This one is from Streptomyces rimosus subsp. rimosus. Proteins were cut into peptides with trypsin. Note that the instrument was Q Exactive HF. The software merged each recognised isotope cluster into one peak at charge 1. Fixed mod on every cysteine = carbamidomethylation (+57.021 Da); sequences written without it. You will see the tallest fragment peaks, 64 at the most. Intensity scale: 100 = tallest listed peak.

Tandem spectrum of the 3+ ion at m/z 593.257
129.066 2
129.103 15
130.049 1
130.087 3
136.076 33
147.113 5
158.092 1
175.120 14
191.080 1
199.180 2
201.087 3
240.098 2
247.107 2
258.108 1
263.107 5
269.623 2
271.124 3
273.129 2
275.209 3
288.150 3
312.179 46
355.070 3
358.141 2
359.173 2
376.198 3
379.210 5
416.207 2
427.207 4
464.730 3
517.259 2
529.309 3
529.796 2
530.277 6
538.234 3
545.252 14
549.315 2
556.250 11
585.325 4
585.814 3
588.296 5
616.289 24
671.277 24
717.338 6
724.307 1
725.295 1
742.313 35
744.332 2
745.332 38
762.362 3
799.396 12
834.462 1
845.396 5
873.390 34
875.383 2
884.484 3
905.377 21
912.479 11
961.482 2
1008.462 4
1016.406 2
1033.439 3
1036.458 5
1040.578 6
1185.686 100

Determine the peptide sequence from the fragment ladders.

Precursor neutral mass is 1776.749 Da (m/z 593.257, charge state 3+).

y series, reading in from the C-terminus, initial value water plus a proton (19.018):
y1 175.120: +156.102 = R
y2 312.179: +137.059 = H
y3 427.207: +115.028 = D
y4 556.250: +129.043 = E
y5 671.277: +115.027 = D
y6 742.313: +71.036 = A
y7 905.377: +163.064 = Y
y8 1033.439: +128.062 = Q
Delta (MH+ - last y): 744.32 = a gap (residues unknown)

b ladder, starting at 1.007 for a proton, read from the N-terminus:
b2 288.150: +287.143 = a gap consistent with M + R, or T + W
b3 416.207: +128.057 = Q
b4 545.252: +129.045 = E
b5 616.289: +71.037 = A
b6 745.332: +129.043 = E
b7 873.390: +128.058 = Q
b8 1036.458: +163.068 = Y

These steps get as far as <gap 287.143>QEAEQYADEDHR, leaving the gaps open.

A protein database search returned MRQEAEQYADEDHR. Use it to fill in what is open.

Gap 287.143 -> MR (287.142)
Peptide mass: 1776.749 Da (calculated).

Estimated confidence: 0.99
Peak assignments: {"Y immonium": 136.076, "y1-NH3": 158.092, "y1": 175.120, "internal EA": 201.087, "internal QE-H2O": 240.098, "internal QE": 258.108, "y4-H2O(2+)": 269.623, "b2-NH3": 271.124, "b4(2+)": 273.129, "b2": 288.150, "y2": 312.179, "b3": 416.207, "y3": 427.207, "a4": 517.259, "y4-H2O": 538.234, "b4": 545.252, "y4": 556.250, "a5": 588.296, "b5": 616.289, "y5": 671.277, "a6": 717.338, "y6-H2O": 724.307, "y6": 742.313, "b6": 745.332, "a7": 845.396, "b7": 873.390, "y7": 905.377, "a8": 1008.462, "y8-NH3": 1016.406, "y8": 1033.439, "b8": 1036.458}